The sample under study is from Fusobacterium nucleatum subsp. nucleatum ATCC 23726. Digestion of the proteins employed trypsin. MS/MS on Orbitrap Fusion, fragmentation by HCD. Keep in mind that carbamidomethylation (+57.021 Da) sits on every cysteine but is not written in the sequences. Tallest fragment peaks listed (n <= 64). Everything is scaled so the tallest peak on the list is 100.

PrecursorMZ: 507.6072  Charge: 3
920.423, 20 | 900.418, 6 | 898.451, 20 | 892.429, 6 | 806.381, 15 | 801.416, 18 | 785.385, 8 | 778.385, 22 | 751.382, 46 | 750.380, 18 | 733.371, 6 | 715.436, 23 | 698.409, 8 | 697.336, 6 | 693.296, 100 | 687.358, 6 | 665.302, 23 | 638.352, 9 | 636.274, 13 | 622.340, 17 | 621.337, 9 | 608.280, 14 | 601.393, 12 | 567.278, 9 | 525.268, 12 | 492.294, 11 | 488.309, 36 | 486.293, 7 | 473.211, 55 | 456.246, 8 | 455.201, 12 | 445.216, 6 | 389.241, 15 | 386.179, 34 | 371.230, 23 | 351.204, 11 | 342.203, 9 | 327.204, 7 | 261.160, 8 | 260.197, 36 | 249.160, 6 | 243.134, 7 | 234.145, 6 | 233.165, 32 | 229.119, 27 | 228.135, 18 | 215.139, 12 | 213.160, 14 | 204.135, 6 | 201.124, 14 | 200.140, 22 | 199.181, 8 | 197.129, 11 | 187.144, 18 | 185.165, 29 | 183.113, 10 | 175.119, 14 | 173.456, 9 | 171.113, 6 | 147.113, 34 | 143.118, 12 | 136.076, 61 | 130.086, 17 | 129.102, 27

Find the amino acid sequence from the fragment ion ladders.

Precursor: m/z 507.6072; charge: 3+; neutral mass: 1519.800 Da.

The y ions, taken from the C-terminus, build up from water plus a proton (19.018):
y1 147.113: +128.095 = K
y2 260.197: +113.084 = L/I
y3 389.241: +129.044 = E
y4 488.309: +99.068 = V
y5 601.393: +113.084 = L/I
y6 715.436: +114.043 = N
From the final y ion to the whole peptide (MH+): 805.37 = a gap, left open

We read the b series from the N-terminus, starting from a proton (1.007):
b 386.179: +385.172 = a gap, left open
b 473.211: +87.032 = S
b 636.274: +163.063 = Y
b 693.296: +57.022 = G
b 806.381: +113.085 = L/I
b 920.423: +114.042 = N

That gives [385.172 Da]SYGLNLVELK; these steps do not settle the rest. Leu and Ile weigh the same, so both are written L.

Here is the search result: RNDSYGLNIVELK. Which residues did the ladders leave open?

385.172: RND, 385.171 by calculation
Calculated mass 1519.799 Da; observed 1519.800 Da.

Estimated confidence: 99%
Assignments: y(1)-18 at 129.102 | y(1)-17 at 130.086 | Y immonium at 136.076 | int(GL-28) at 143.118 | y(1) at 147.113 | int(GL) at 171.113 | int(IV-28) at 185.165 | int(LN-28) at 200.140 | int(VE-28) at 201.124 | int(IV) at 213.160 | int(EL-28) at 215.139 | int(LN) at 228.135 | int(VE) at 229.119 | int(EL) at 243.134 | y(2) at 260.197 | int(NIV) at 327.204 | int(IVE) at 342.203 | y(3)-18 at 371.230 | b(3) at 386.179 | y(3) at 389.241 | a(4) at 445.216 | b(4)-18 at 455.201 | int(NIVE) at 456.246 | b(4) at 473.211 | y(4) at 488.309 | y(5) at 601.393 | a(5) at 608.280 | b(5) at 636.274 | a(6) at 665.302 | b(6) at 693.296 | y(6)-17 at 698.409 | y(6) at 715.436 | a(7) at 778.385 | b(7) at 806.381 | a(8) at 892.429 | b(8) at 920.423